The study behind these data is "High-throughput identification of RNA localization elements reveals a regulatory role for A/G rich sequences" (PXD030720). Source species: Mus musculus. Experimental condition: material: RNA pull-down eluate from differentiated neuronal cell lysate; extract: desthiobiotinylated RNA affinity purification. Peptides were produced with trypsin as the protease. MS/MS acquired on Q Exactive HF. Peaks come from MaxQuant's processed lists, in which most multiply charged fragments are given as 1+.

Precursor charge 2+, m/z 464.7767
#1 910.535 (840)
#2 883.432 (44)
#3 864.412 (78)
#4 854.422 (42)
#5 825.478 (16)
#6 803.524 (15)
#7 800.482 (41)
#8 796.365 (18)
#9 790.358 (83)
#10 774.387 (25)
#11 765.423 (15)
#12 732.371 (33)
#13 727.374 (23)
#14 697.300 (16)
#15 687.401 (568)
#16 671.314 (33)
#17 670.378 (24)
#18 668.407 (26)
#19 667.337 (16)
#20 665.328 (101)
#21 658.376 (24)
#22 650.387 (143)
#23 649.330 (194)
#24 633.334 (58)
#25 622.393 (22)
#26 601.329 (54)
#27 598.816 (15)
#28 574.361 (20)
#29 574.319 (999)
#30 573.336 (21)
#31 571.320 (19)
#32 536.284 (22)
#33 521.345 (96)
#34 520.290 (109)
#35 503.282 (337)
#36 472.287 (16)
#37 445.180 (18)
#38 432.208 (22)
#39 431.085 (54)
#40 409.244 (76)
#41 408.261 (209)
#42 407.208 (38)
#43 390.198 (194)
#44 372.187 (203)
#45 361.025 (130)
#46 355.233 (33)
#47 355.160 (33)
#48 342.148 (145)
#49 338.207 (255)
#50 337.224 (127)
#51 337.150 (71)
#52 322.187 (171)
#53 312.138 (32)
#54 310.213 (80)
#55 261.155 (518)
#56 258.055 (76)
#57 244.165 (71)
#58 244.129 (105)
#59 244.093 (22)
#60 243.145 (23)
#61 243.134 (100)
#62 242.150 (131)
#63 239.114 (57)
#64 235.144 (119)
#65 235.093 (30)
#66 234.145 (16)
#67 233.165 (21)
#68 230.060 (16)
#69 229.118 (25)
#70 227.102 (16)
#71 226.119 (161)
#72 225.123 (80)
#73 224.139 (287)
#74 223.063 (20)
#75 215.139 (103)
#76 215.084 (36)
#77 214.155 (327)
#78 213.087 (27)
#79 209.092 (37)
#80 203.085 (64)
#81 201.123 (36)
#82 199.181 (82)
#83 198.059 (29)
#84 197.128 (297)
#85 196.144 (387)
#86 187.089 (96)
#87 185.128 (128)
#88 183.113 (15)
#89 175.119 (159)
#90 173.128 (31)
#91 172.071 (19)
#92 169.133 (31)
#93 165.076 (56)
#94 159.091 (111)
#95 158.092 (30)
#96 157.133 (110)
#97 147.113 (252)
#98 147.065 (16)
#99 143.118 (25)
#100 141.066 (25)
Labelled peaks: 147.113 (y1 +K), 261.155 (y2 +N), 390.198 (y3 +E), 503.282 (y4 +L), 574.319 (y5 +A), 687.401 (y6 +I), 800.482 (y7 +L), 242.150 (b2 +QL), 355.233 (b3 +I), 243.145 (y2-H2O), 244.129 (y2-NH3), 372.187 (y3-H2O), 670.378 (y6-NH3), 224.139 (b2-H2O), 225.123 (b2-NH3), 337.224 (b3-H2O), 338.207 (b3-NH3), 408.261 (b4-H2O), 409.244 (b4-NH3), 521.345 (b5-H2O), 650.387 (b6-H2O), 214.155 (a2), 157.133 (int IA-CO), 185.128 (int IA), 215.139 (int LE-CO), 243.134 (int LE), 244.093 (int EN)
Match: QLIALENK
Confidence: firm, 99%
Alternatives: none close
Theoretical neutral mass: 927.5389 Da
Intensity explained: 52%
Backbone bonds with an ion: 7 of 7
From protein: Serine/threonine-protein kinase TAO3 (Taok3, Q8BYC6)
Protein's organism: Mus musculus